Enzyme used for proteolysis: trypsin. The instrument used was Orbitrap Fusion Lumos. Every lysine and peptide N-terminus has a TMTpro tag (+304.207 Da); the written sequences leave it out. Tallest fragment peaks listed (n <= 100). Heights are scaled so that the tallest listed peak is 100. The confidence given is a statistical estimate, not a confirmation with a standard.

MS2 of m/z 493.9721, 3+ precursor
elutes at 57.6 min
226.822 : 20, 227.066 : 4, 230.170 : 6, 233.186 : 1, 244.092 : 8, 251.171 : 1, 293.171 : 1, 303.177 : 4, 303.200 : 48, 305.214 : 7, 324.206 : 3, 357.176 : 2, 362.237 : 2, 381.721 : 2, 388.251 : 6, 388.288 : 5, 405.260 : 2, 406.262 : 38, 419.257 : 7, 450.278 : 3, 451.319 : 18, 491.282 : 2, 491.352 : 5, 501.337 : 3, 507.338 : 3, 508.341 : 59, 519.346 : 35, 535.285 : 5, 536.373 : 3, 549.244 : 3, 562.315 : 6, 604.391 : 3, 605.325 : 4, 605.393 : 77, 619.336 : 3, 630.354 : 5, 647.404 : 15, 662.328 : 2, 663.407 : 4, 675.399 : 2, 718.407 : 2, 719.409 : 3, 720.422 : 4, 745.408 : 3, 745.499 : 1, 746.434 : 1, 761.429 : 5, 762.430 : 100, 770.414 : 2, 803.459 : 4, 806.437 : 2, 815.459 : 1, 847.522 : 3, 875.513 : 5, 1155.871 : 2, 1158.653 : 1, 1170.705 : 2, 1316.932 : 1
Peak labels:
ion	m/z
y1 +K	451.32
y2 +G	508.34
y3 +P	605.39
y3²⁺	303.20
b1 +T	406.26
b2 +I	519.35
b3 +Q	647.40
b4 +D	762.43
b5 +L	875.51
b2-H2O	501.34
b4-NH3	745.41
a2	491.35
a5	847.52
internal-QD	244.09
internal-IQD	357.18
intact tag	305.21
Leading candidate: TIQDLPGK
Reliability: very strong
Formula: C54[13C]14H116N12[15N]4O19; Explained intensity: 75%; Cleavages seen: 7 of 7; Order taken from the database: none